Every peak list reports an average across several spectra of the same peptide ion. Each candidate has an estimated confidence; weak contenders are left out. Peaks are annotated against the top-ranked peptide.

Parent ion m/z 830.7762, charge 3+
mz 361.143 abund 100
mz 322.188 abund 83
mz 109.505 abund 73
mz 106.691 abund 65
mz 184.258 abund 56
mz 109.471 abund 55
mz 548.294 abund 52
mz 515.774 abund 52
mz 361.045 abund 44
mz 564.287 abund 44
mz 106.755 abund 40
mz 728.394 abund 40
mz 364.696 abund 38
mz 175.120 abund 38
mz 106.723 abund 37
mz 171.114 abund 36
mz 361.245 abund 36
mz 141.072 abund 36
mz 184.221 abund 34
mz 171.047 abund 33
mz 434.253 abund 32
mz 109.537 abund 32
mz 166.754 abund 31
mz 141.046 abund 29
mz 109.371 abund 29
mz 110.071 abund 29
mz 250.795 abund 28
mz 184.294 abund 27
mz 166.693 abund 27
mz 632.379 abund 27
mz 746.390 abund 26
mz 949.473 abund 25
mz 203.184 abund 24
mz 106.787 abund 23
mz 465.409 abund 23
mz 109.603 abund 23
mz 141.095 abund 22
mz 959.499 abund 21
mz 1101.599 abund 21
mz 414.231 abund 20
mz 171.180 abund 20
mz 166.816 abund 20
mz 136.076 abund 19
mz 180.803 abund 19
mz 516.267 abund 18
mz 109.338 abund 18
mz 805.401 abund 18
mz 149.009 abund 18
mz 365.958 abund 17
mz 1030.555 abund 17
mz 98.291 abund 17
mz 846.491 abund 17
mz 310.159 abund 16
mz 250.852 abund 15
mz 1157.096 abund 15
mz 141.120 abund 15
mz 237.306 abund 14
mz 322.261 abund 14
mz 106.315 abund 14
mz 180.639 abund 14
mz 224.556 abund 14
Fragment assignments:
175.120: y1
322.188: y2
434.253: b1
548.294: b2
728.394: b4-H2O
746.390: b4
805.401: y7
949.473: y9
959.499: b6
1030.555: b7
1101.599: b8
Assignment: (+304.21)-ENPTVNAAVILDGSPVTADFR (prob. 99%)
Formula: C102[13C]7H176N29[15N]O36; Order not shown by the fragments: P3-T4, V5-N6, V9-D12, G13-S14, P15-D19

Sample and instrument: The sample derives from Arabidopsis thaliana. Fragment ions were generated by HCD.